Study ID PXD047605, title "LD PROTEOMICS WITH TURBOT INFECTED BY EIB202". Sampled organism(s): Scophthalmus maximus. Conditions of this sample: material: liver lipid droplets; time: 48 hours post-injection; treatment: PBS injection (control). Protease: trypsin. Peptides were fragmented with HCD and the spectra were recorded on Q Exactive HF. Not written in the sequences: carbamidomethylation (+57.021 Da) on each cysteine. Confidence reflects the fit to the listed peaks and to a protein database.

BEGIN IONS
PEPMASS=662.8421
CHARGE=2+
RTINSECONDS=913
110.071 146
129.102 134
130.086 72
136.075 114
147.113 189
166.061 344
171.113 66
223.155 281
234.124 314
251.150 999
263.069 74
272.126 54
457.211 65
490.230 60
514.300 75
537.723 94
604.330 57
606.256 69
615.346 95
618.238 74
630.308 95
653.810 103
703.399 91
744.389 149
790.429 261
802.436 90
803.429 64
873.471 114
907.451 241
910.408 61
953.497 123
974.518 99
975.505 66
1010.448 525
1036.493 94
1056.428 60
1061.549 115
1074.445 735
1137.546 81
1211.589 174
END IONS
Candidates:
- IGSNYSVQTVEK 0.99
Modifications: none | Formula: C57H93N15O21 | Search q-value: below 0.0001 | Neutral mass: 1323.670 Da
Interpreted peaks: 129.10 -> y1-H2O; 130.09 -> y1-NH3; 136.08 -> Imm-Y; 147.11 -> y1; 171.11 -> b2; 604.33 -> y5; 703.40 -> y6; 790.43 -> y7; 953.50 -> y8; 1137.55 -> y10-NH3; 1211.59 -> y11